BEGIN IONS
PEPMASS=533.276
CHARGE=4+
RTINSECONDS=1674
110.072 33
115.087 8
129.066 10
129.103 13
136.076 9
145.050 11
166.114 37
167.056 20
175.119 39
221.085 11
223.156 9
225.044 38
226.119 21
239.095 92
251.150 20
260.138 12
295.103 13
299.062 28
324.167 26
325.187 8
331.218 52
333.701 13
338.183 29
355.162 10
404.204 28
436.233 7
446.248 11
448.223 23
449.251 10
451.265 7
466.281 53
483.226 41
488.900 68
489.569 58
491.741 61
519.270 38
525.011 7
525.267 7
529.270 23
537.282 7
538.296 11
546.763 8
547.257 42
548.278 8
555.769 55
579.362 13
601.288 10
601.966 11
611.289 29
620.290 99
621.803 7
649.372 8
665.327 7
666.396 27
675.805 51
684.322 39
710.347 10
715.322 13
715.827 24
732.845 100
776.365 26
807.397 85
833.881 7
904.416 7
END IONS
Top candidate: KSLHLSPQEQSASYQDRR
P(correct): 99%
Bonds covered: 13 of 17
Measured neutral mass: 2129.075 Da
Residues the ladder does not order: K1-L3, S13-Q15
Assigned peaks: {"110.072": "imm(H)", "136.076": "imm(Y)", "166.114": "y2(2+)", "175.119": "y1", "223.156": "int. LH-CO", "226.119": "int. PQ", "251.150": "int. LH", "325.187": "b6-NH3(2+)", "331.218": "y2", "333.701": "b6(2+)", "338.183": "int. SLH", "355.162": "int. PQE", "436.233": "b12(3+)", "446.248": "y3", "448.223": "y7(2+)", "449.251": "b4-NH3", "451.265": "int. SLHL", "466.281": "b4", "483.226": "y8-NH3(2+)", "488.900": "y12(3+)", "491.741": "y8(2+)", "546.763": "y9-H2O(2+)", "547.257": "y9-NH3(2+)", "555.769": "y9(2+)", "579.362": "b5", "601.288": "y15(3+)", "611.289": "y10-H2O(2+)", "620.290": "y10(2+)", "649.372": "b6-NH3", "666.396": "b6", "675.805": "y11-NH3(2+)", "684.322": "y11(2+)", "732.845": "y12(2+)", "776.365": "y13(2+)"}

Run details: The sample analysed here came from Homo sapiens. Frag. method: HCD.